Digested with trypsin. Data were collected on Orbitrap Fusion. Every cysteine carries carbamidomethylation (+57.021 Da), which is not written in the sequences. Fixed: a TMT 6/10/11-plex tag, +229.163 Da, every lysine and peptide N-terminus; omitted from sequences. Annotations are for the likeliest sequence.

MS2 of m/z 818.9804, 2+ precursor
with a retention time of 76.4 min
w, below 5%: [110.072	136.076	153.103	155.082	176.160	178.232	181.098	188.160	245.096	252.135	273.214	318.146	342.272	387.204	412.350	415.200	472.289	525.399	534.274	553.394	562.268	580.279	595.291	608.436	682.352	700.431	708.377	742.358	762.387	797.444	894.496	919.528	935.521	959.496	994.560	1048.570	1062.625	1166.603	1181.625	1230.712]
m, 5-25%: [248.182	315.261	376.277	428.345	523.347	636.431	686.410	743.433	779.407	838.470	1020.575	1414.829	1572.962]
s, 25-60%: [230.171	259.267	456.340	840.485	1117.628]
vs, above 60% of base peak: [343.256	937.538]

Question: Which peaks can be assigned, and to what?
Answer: 937.538: y6, 343.256: b1, 456.340: b2, 840.485: y5, 230.171: tag ion, 1117.628: y8-CH4SO, 315.261: a1, 428.345: a2, 523.347: y2, 743.433: y4, 376.277: y1, 1020.575: y7-CH4SO, 636.431: b4-CH4SO, 686.410: y3, 245.096: internal PM(ox), 1230.712: y9-CH4SO, 1181.625: y8, 553.394: b3, 562.268: internal PPGYF, 415.200: internal PPGY, 534.274: y7-NH3²⁺, 700.431: b4, 318.146: internal PGY, 136.076: immonium Y, 252.135: internal PPG, 155.082: internal PG, 525.399: a3

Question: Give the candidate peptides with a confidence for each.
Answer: LIPM(ox)PPGYFK (prob. 99%)

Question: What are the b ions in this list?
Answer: b1, b2, b3 and b4.

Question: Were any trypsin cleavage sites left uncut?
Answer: No, none.

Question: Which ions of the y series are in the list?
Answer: y1, y2, y3, y4, y5, y6 and y8.

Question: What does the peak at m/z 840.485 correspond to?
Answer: The ion y5 accounts for m/z 840.485: the last 5 residues (PGYFK), charge 1+.